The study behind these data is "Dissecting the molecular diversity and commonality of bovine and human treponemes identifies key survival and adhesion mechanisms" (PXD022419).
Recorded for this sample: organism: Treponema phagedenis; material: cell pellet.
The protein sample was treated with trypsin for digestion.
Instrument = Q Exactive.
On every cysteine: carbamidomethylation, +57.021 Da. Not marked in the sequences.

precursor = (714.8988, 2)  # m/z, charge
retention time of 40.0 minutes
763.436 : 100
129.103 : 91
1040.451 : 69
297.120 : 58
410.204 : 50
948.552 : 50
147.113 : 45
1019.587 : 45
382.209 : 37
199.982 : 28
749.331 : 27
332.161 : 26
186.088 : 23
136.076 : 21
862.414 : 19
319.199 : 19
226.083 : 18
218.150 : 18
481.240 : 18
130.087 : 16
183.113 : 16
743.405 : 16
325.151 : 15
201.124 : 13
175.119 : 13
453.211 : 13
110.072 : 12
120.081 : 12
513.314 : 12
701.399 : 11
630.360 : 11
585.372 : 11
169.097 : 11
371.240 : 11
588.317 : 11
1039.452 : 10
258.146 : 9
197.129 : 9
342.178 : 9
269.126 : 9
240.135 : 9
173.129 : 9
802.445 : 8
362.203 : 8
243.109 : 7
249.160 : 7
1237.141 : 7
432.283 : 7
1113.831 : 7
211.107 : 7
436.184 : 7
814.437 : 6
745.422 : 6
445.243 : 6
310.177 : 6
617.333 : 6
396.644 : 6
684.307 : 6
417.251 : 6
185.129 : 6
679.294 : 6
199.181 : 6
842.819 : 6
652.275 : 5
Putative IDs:
- [-17.0265]-QNALAGKPAYITAK: firm, 99%
PTMs: cyclisation to pyroglutamate on the N-terminus; Molecular formula: C65H105N17O19; Calculated monoisotopic mass: 1427.7773 Da; Precursor mass error: +4.0 ppm; Intensity explained: 60%; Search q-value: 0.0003; Measured neutral mass: 1427.783 Da
Annotation:
763.436 : 100 y7
129.103 : 91 y1-H2O
1040.451 : 69 n/a
297.120 : 58 b3
410.204 : 50 b4
948.552 : 50 y9
147.113 : 45 y1
1019.587 : 45 y10
382.209 : 37 b8(2+)
199.982 : 28 n/a
749.331 : 27 n/a
332.161 : 26 int PAY
186.088 : 23 int NA
136.076 : 21 immonium Y
862.414 : 19 n/a
319.199 : 19 y3
226.083 : 18 b2
218.150 : 18 y2
481.240 : 18 b5
130.087 : 16 y1-NH3
183.113 : 16 n/a
743.405 : 16 n/a
325.151 : 15 n/a
201.124 : 13 y2-NH3
175.119 : 13 n/a
453.211 : 13 n/a
110.072 : 12 n/a
120.081 : 12 n/a
513.314 : 12 n/a
701.399 : 11 n/a
630.360 : 11 n/a
585.372 : 11 n/a
169.097 : 11 int PA
371.240 : 11 n/a
588.317 : 11 n/a
1039.452 : 10 n/a
258.146 : 9 n/a
197.129 : 9 n/a
342.178 : 9 n/a
269.126 : 9 a3
240.135 : 9 n/a
173.129 : 9 n/a
802.445 : 8 n/a
362.203 : 8 n/a
243.109 : 7 n/a
249.160 : 7 n/a
1237.141 : 7 n/a
432.283 : 7 y4
1113.831 : 7 n/a
211.107 : 7 n/a
436.184 : 7 n/a
814.437 : 6 n/a
745.422 : 6 y7-H2O
445.243 : 6 int PAYI
310.177 : 6 n/a
617.333 : 6 int PAYITA
396.644 : 6 n/a
684.307 : 6 n/a
417.251 : 6 n/a
185.129 : 6 int AL
679.294 : 6 n/a
199.181 : 6 n/a
842.819 : 6 n/a
652.275 : 5 n/a